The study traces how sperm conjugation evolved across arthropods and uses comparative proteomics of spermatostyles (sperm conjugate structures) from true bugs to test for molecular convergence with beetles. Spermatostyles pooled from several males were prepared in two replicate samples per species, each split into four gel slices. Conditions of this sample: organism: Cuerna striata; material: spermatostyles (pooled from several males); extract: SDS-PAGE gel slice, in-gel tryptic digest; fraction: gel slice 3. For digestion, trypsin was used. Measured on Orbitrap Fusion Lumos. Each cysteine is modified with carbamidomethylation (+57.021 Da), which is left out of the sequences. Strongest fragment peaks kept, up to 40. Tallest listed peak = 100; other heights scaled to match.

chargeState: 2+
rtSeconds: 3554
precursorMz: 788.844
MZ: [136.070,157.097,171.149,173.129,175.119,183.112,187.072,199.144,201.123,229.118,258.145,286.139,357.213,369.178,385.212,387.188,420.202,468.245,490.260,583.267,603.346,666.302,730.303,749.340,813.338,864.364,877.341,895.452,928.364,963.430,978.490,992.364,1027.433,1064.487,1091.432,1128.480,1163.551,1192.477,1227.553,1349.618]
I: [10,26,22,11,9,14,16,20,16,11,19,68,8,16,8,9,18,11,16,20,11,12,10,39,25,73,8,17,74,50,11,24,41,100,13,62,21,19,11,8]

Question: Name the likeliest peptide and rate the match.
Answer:
1. VGEVTVDM(ox)M(ox)YGGMR, almost certain, 99%

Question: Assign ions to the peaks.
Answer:
* 175.119 = y1
* 420.202 = y4
* 583.267 = y5
* 730.303 = y6
* 877.341 = y7
* 992.364 = y8
* 1091.432 = y9
* 1192.477 = y10
* 157.097 = b2
* 286.139 = b3
* 385.212 = b4
* 666.302 = y6-CH4SO
* 813.338 = y7-CH4SO
* 928.364 = y8-CH4SO
* 1027.433 = y9-CH4SO
* 1128.480 = y10-CH4SO
* 1227.553 = y11-CH4SO
* 468.245 = b5-H2O
* 258.145 = a3
* 357.213 = a4
* 387.188 = internal-GEVT

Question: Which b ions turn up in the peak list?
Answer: b2, b3 and b4.

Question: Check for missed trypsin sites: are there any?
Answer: Missed sites: 0.